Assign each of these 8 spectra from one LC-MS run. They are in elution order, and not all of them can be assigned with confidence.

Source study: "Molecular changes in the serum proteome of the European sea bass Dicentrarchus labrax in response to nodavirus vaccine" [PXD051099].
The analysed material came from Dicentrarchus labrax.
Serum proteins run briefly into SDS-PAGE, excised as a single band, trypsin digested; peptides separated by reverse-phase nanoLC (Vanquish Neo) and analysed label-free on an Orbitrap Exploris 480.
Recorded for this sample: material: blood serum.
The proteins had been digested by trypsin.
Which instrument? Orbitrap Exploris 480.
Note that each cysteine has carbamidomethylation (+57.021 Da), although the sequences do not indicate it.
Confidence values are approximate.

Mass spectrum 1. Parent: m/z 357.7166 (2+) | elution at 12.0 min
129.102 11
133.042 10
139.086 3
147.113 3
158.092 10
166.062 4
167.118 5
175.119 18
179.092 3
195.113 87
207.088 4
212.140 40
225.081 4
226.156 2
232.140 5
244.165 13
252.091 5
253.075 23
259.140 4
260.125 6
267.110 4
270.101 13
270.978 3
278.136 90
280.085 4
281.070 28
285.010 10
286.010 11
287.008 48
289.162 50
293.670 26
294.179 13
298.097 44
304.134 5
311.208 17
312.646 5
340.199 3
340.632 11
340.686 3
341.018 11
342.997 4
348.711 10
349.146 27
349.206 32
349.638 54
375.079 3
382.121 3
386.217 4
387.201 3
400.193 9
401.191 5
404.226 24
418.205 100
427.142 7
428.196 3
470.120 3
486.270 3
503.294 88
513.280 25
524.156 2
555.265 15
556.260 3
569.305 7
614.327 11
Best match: KPGVTGR
Confidence: weak
Neutral mass: 713.419 Da
Assignments:
- prec-NH3++, 349.206
- y6++, 293.670
- y1, 175.119
- prec-H2O++, 348.711
- y1-NH3, 158.092
- y6-NH3, 569.305
- y2, 232.140
- b2, 226.156

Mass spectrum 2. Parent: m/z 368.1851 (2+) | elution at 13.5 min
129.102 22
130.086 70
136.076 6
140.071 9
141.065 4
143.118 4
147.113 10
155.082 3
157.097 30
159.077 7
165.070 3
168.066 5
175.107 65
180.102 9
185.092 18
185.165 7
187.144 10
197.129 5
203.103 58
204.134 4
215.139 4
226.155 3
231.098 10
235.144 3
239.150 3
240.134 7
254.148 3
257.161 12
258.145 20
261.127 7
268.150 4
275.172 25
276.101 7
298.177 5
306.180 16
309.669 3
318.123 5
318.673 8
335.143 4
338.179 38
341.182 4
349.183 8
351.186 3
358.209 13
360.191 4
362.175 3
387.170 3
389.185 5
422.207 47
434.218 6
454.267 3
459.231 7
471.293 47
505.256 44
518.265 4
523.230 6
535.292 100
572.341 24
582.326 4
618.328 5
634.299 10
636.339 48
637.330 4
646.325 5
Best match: unidentified
Neutral mass: 734.356 Da

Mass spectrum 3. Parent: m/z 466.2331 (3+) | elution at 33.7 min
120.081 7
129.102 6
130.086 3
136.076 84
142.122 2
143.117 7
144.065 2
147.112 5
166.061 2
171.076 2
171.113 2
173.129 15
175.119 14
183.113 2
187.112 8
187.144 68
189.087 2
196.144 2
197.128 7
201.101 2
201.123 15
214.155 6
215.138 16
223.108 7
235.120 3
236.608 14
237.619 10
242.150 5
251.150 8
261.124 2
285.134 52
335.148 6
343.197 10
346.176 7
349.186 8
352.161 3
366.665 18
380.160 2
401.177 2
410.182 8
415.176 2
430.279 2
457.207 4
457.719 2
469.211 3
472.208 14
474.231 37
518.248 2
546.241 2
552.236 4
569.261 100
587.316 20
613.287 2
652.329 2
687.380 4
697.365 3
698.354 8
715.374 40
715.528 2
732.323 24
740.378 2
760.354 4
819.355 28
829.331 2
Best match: unassigned
Neutral mass: 1395.677 Da

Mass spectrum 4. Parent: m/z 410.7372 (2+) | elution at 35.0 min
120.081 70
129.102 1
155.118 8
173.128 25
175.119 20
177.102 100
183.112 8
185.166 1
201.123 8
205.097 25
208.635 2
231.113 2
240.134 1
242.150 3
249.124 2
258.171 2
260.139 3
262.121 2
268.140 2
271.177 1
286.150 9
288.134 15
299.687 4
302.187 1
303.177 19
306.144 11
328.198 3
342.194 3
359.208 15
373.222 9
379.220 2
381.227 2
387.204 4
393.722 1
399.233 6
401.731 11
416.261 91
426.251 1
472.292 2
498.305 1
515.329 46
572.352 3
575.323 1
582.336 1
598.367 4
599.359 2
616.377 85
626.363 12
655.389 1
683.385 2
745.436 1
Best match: GFTVIQR
Confidence: moderate
Neutral mass: 819.460 Da
Assignments:
- a2, 177.102
- y3, 416.261
- y5, 616.377
- imm. F, 120.081
- y4, 515.329
- b2, 205.097
- internal TV-CO, 173.128
- y1, 175.119
- y2, 303.177
- b3-H2O, 288.134
- prec-H2O++, 401.731
- b3, 306.144
- y2-NH3, 286.150
- y6-H2O++, 373.222
- internal TV, 201.123
- internal TV-H2O, 183.112
- y3-NH3, 399.233
- b4-H2O, 387.204
- y5-H2O++, 299.687
- y5-H2O, 598.367
- internal IQ, 242.150
- internal FT-H2O, 231.113
- y4++, 258.171
- internal FT, 249.124
- y6-H2O, 745.436
- y4-NH3, 498.305

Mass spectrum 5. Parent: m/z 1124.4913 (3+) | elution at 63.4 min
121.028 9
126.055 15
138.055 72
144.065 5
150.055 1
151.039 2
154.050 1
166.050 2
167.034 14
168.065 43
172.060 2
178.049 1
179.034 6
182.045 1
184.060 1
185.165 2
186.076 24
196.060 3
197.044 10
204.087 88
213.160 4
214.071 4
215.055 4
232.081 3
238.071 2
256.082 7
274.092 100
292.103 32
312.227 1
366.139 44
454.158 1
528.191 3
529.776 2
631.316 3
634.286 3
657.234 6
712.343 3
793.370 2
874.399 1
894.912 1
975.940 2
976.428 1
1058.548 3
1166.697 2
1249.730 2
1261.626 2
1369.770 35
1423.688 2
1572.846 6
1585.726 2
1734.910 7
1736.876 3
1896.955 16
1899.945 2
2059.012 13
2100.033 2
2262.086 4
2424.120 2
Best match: unknown
Neutral mass: 3370.452 Da

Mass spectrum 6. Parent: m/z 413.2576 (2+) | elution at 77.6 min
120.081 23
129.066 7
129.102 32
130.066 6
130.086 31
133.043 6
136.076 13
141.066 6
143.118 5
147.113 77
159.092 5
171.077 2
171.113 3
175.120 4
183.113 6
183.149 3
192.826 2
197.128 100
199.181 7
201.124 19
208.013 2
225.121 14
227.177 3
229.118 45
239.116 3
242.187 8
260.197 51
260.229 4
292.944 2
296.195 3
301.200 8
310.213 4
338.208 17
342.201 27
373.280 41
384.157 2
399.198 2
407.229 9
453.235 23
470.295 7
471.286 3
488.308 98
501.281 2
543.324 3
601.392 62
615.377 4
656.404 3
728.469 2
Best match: [Gln->pyro-Glu]-QIIDIIK
Confidence: weak
Also possible: [Gln->pyro-Glu]-QLLDLLK, weak
The I/L forms fit the peaks equally well.
Neutral mass: 824.501 Da
Assignments under the best match:
- a2, 197.128
- y4, 488.308
- y1, 147.113
- y5, 601.392
- y2, 260.197
- internal ID, 229.118
- y3, 373.280
- y1-H2O, 129.102
- y1-NH3, 130.086
- internal IID, 342.201
- b4, 453.235
- internal ID-CO, 201.124
- b3, 338.208
- b2, 225.121
- y5++, 301.200
- y2-H2O, 242.187
- y4-H2O, 470.295
- internal II-CO, 199.181
- a3, 310.213
- y4-NH3, 471.286
- internal II, 227.177

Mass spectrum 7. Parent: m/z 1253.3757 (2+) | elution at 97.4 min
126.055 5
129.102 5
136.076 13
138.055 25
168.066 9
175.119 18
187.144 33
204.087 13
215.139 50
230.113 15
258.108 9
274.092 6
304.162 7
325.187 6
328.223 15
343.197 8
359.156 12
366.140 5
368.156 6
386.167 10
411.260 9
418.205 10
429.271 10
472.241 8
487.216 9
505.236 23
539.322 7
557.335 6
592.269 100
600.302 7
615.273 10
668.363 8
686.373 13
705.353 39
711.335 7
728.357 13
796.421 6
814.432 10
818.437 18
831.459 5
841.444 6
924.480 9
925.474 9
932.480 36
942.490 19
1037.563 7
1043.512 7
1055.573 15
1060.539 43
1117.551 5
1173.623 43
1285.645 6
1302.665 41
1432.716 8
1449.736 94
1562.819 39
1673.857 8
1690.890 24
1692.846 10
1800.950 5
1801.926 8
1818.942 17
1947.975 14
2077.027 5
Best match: none found
Neutral mass: 2504.737 Da

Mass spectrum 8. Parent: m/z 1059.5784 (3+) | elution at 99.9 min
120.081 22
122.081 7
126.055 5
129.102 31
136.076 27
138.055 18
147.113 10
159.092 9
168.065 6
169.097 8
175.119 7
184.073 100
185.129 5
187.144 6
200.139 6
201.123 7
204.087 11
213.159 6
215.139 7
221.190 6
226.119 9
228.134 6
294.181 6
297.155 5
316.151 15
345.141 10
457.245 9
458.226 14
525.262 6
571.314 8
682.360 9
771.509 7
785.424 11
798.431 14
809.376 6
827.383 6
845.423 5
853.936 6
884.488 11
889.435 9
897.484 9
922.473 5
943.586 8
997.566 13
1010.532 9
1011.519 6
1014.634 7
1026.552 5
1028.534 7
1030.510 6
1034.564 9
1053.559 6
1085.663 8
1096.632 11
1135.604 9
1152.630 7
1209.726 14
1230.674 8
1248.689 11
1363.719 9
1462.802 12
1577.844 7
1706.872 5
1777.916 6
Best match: TENLIQDTLPAGALDSNTILVLVNTIYFK
Confidence: strong
Precursor mass error: +3.7 ppm
Backbone bonds with an ion: 12 of 28
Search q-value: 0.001
Neutral mass: 3175.713 Da
Assignments:
- y1-H2O, 129.102
- imm. Y, 136.076
- imm. F, 120.081
- internal LDS, 316.151
- b4, 458.226
- y10, 1209.726
- y8, 997.566
- y9, 1096.632
- y7, 884.488
- y6, 785.424
- y1, 147.113
- b3, 345.141
- internal PAG, 226.119
- y3, 457.245
- b9-H2O, 1010.532
- b5, 571.314
- y23-H2O++, 1230.674
- b9, 1028.534
- y2, 294.181
- b9-NH3, 1011.519
- prec-H2O+++, 1053.559
- internal PAGA, 297.155